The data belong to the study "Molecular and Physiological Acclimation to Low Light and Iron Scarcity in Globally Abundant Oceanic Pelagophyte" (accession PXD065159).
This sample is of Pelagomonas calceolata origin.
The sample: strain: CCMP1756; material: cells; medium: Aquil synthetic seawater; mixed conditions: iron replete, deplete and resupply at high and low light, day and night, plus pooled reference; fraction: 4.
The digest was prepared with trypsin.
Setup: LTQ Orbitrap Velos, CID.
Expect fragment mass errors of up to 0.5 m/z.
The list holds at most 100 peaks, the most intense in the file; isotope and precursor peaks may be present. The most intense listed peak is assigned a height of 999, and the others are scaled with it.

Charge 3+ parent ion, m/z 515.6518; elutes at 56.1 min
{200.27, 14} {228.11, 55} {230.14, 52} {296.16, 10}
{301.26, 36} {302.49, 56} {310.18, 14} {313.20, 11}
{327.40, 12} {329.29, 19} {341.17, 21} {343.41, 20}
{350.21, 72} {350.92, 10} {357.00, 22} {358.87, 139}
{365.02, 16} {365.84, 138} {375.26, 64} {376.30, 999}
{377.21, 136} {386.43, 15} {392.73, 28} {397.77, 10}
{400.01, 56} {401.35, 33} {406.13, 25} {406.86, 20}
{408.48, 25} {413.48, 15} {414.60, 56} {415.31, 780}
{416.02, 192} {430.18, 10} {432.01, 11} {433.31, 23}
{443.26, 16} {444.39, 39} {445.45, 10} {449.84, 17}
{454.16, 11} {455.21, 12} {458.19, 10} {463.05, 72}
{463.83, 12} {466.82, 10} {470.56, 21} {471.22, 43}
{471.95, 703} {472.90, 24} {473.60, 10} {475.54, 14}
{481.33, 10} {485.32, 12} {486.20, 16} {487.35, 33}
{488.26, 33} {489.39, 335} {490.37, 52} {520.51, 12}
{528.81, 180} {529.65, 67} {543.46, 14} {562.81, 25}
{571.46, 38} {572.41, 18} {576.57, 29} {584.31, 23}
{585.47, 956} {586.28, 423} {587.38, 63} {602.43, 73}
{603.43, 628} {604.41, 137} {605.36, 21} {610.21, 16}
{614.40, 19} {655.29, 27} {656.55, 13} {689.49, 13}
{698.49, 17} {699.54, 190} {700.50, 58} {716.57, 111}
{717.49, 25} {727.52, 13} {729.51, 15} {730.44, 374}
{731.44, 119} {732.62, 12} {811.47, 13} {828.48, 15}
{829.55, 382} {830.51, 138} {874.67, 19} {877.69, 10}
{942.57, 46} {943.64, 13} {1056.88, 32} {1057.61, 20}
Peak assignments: y1 376.30 | y2 489.39 | y3 603.43 | y4 716.57 | y4++ 358.87 | y5++ 408.48 | b3 487.35 | b4 602.43 | b5 730.44 | b5++ 365.84 | b6 829.55 | b6++ 415.31 | b7 942.57 | b7++ 471.95 | b8++ 528.81 | y4-NH3 699.54 | b4-H2O 584.31 | a1 301.26 | b9++ or y3-H2O 585.47 | y1 iso1 377.21 | y2 iso1 490.37 | y3 iso1 604.41 | y4-NH3 iso1 700.50 | y4 iso1 717.49 | b5 iso1 731.44 | b6 iso1 830.51
Candidates, best first:
#1 (+229.16)-VSADQVLNIK(+229.16): secure, 99%
Modifications: a TMT 6/10/11-plex tag on the N-terminus and a TMT 6/10/11-plex tag on K10; Monoisotopic mass: 1543.9339 Da; Mass error: -0.2 ppm; Bond coverage: 7 of 9; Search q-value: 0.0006; From protein: CobW C-terminal domain-containing protein (PECAL_5P14790, A0A8J2SR81); Protein positions: 205-214; Protein's organism: Pelagomonas calceolata; Measured neutral mass: 1543.934 Da; Residues whose order the peaks leave open: V1-A3